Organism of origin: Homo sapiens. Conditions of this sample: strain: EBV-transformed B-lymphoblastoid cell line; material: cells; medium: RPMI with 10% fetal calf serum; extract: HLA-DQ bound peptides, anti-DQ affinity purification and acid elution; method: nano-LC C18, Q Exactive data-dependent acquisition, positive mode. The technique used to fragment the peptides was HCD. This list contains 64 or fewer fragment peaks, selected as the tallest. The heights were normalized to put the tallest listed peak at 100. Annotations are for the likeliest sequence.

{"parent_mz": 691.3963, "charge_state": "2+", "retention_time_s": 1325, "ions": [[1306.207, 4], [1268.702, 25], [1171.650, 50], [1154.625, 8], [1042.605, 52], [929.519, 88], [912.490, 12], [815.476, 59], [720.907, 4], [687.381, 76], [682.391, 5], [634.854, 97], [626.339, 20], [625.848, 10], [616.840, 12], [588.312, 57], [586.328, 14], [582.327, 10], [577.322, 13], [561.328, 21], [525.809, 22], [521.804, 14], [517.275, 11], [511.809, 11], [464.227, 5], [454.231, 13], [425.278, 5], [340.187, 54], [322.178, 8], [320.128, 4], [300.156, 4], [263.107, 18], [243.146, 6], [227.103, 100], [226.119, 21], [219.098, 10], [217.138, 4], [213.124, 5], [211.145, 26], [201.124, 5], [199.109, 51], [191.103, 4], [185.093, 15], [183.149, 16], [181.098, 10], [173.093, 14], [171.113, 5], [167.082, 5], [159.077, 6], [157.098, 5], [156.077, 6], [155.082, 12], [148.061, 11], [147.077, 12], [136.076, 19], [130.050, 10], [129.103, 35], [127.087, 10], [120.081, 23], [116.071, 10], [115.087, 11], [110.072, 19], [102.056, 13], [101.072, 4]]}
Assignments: 102.056 Imm-E, 130.050 y1-H2O, 148.061 y1, 171.113 int. VA, 183.149 a2, 199.109 int. PE-CO, 211.145 b2, 219.098 y2, 227.103 int. PE, 243.146 int. NK, 322.178 b3-H2O, 340.187 b3, 454.231 int. PELN, 517.275 y5, 521.804 y10^2+, 577.322 y11-H2O^2+, 582.327 int. PELNK, 586.328 y11^2+, 588.312 y6, 625.848 y12-H2O^2+, 626.339 y12-NH3^2+, 634.854 y12^2+, 682.391 precursor-H2O^2+, 687.381 y7, 815.476 y8, 912.490 y9-NH3, 929.519 y9, 1042.605 y10, 1154.625 y11-NH3, 1171.650 y11, 1268.702 y12
Proposed peptides: {"IPELNKVARAAAE": "99%"}
Mods: none; Residues whose order the peaks leave open: R9-A11